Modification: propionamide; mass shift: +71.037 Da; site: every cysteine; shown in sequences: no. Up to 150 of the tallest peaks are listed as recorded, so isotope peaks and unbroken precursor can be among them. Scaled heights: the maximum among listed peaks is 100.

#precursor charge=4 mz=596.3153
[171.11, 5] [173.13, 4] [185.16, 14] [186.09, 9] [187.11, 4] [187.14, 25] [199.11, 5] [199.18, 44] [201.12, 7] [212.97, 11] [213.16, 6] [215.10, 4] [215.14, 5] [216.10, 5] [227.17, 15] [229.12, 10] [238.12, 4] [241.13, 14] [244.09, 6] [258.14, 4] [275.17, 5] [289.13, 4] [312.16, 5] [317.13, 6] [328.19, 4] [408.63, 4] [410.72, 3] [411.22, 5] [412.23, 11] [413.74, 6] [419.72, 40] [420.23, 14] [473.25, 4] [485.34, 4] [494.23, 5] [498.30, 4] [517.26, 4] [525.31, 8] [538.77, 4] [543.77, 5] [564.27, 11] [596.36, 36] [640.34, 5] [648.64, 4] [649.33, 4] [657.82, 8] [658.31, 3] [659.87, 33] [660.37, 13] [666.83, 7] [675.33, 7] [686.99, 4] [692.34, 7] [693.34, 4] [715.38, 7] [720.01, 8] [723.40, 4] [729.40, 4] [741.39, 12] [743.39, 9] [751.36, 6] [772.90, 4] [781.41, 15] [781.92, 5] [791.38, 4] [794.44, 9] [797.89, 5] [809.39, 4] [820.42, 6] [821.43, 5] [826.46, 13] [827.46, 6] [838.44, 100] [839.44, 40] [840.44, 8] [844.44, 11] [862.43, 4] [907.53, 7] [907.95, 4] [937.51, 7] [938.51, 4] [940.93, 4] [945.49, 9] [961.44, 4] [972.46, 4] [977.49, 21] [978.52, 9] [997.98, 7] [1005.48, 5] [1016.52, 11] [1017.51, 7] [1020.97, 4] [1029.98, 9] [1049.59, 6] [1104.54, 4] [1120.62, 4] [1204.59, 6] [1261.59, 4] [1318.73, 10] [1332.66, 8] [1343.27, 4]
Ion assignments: 186.09 is b_3, 258.14 is y_2-NH3, 275.17 is y_2, 289.13 is a_4, 312.16 is y_5-NH3^2, 317.13 is b_4, 328.19 is int VLD, 410.72 is y_7-H2O^2, 411.22 is y_7-NH3^2, 412.23 is y_3, 419.72 is y_7^2, 420.23 is y_7^2 13C, 494.23 is b_11-H2O^2, 525.31 is y_4, 543.77 is b_12-H2O^2, 640.34 is y_5, 657.82 is b_14-H2O^2, 658.31 is b_14-NH3^2, 666.83 is b_14^2, 692.34 is int PTDIHQ, 693.34 is int PTDIHQ 13C, 741.39 is y_6, 772.90 is b_16^2, 820.42 is y_7-H2O, 821.43 is y_7-H2O 13C, 838.44 is y_7, 839.44 is y_7 13C, 840.44 is y_7 13C2, 937.51 is y_8, 938.51 is y_8 13C, 977.49 is b_20-NH3^2, 1005.48 is b_11, 1104.54 is b_12, 1332.66 is b_14
ID: AGGMATTGKETVLDIVPTDIHQK
Probability: 0.99
Alternative assignments: none close
PTMs: none
Molecular formula: C102H172N28O35S
Precursor error: +2.5 ppm
Share of listed intensity explained: 41%
Bonds covered: 12 of 22
Source protein: Fructose-1,6-bisphosphatase 1 (FBP1, Q3SZB7)
Location: 292-314
Organism: Bos taurus
Precursor neutral mass: 2381.232 Da

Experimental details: Organism(s): Bos taurus. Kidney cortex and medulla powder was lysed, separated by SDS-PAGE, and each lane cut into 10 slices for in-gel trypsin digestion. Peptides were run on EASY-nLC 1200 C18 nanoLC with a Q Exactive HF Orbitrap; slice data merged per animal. The sample: strain: German Holstein; material: kidney cortex and medulla; medium: total mixed ration, 15% crude protein. Digest: trypsin. Acquisition was done on Q Exactive HF.